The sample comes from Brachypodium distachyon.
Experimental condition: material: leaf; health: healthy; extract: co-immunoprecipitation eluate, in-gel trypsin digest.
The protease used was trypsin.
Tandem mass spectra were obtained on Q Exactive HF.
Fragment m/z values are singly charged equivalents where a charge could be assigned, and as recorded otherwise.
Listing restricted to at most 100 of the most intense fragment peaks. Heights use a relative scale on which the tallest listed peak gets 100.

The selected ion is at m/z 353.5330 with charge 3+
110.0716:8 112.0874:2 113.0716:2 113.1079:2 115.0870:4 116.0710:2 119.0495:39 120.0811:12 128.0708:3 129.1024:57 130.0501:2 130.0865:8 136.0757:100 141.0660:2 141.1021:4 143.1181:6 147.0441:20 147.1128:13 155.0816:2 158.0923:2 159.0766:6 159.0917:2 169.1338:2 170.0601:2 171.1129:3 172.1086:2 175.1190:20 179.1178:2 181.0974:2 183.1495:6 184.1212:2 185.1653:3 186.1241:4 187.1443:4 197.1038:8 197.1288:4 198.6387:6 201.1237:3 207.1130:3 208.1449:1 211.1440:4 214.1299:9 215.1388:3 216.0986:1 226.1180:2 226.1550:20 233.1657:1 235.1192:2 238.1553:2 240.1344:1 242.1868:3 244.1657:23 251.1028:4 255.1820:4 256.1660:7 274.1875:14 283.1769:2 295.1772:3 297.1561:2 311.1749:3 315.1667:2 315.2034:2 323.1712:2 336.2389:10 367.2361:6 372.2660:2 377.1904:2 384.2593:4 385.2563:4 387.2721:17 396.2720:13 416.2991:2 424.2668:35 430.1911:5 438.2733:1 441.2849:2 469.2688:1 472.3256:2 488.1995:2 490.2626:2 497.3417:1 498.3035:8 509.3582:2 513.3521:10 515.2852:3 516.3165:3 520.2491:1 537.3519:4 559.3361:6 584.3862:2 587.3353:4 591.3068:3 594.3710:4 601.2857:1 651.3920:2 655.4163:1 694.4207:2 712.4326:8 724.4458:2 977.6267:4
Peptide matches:
  GKEDLEIVR	0.90
Modifications: none; Formula: C45H79N13O16; Monoisotopic mass: 1057.5768 Da; Backbone bonds with an ion: 7 of 8; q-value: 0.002; From protein: Selenoprotein O (LOC100838071, I1GYQ8); Protein positions: 302-310; Taxon: Brachypodium distachyon; Neutral mass: 1057.577 Da; Stretches of unproven order: G1-K2
Ion assignments:
175.1190  y1
274.1875  y2
387.2721  y3
516.3165  y4
315.2034  y5++
186.1241  b2
315.1667  b3
430.1911  b4
158.0923  y1-NH3
498.3035  y4-H2O
297.1561  b3-H2O
112.0874  imm R-NH3